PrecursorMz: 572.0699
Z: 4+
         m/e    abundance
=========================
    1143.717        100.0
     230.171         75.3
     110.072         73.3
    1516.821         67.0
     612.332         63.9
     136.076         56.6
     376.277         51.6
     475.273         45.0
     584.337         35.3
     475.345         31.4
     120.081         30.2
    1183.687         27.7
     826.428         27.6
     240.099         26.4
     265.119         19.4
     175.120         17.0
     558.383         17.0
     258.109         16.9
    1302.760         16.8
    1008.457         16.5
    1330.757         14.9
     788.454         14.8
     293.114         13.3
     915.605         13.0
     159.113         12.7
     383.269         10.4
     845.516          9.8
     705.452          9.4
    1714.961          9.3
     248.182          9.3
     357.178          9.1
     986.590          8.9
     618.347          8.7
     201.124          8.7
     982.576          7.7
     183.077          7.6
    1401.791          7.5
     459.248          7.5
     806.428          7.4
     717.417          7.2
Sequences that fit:
1) [TMT6plex]-TSGHVDK[TMT6plex]FADFM[Oxidation]VK[TMT6plex]	99%
Modifications: a TMT 6/10/11-plex tag on the N-terminus, a TMT 6/10/11-plex tag on K7, oxidation on M12 and a TMT 6/10/11-plex tag on K14
Formula: C95[13C]12H168N21[15N]3O28S
Species: Homo sapiens
Order not shown by the fragments: T1-G3, V5-D6, F11-M12
Peak identities: 230.171 (tag ion), 110.072 (imm H), 1516.821 (b10), 612.332 (b4), 376.277 (y1), 475.273 (b3), 584.337 (a4), 475.345 (y2), 120.081 (imm F), 1183.687 (b7), 826.428 (b6), 558.383 (y3-CH4SO), 1302.760 (a8), 1330.757 (b8), 705.452 (y4-CH4SO), 1401.791 (b9)

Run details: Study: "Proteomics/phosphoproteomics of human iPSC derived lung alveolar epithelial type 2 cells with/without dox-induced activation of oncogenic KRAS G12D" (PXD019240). Sample source (organism): Homo sapiens. Sample conditions: strain: iPSC line with NKX2-1 GFP and SFTPC tdTomato reporters; material: iPSC-derived alveolar epithelial type 2 cells; genotype: doxycycline-inducible KRAS G12D in AAVS1; extract: whole proteome; tmt mix: doxycycline vs vehicle. Digested with trypsin. Spectra from Q Exactive HF-X. Where isotope peaks gave a fragment's charge, it was converted to its singly charged m/z.